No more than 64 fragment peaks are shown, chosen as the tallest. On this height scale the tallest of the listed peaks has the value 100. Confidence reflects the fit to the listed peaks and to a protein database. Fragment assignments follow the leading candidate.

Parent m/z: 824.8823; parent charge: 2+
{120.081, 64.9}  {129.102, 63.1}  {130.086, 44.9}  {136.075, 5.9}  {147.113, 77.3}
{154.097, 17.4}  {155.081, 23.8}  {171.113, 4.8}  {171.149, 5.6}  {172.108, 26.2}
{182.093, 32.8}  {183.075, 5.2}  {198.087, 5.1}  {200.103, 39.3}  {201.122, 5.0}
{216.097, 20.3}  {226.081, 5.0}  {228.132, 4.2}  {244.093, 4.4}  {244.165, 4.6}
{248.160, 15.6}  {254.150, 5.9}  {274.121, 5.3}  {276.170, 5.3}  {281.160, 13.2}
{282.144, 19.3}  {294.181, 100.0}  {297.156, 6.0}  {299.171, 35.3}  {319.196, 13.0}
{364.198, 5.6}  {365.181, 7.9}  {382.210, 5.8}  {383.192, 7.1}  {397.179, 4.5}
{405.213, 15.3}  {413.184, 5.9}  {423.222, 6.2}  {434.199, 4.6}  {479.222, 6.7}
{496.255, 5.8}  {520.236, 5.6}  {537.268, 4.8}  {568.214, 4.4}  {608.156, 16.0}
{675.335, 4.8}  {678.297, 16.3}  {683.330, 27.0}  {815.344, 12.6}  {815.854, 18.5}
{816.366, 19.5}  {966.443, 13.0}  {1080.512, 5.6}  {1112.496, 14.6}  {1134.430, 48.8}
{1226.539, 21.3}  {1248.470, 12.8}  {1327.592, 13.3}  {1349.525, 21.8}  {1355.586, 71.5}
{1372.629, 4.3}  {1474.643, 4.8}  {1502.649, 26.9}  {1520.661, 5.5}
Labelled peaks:
* 147.113 = y(1) +K
* 294.181 = y(2) +F
* 423.222 = y(3) +E
* 537.268 = y(4) +N
* 966.443 = y(8)
* 675.335 = y(11)²⁺ +LNR
* 413.184 = b(4)
* 683.330 = b(6) +NR
* 1112.496 = b(10)
* 1226.539 = b(11) +N
* 1355.586 = b(12) +E
* 678.297 = b(12)²⁺
* 1502.649 = b(13) +F
* 129.102 = y(1)-H2O
* 130.086 = y(1)-NH3
* 276.170 = y(2)-H2O
* 405.213 = y(3)-H2O
* 520.236 = y(4)-NH3
* 1327.592 = a(12)
* 816.366 = parent-NH3²⁺
* 216.097 = int. NE-CO
* 226.081 = int. NE-H2O
* 228.132 = int. LN
* 244.093 = int. NE
* 120.081 = imm F
Assignment: C[Pyro-carbamidomethyl]GVLNRPC[Carbamidomethyl]TANEFK
ID confidence: 0.70
Close rivals: something unlisted 0.30
Observed mass: 1647.750 Da

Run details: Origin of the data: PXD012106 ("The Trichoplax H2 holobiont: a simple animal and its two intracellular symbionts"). The sample was obtained from Trichoplax sp. H2. Conditions of this sample: material: whole animals. Proteins were digested with trypsin. Instrument: Q Exactive, HCD.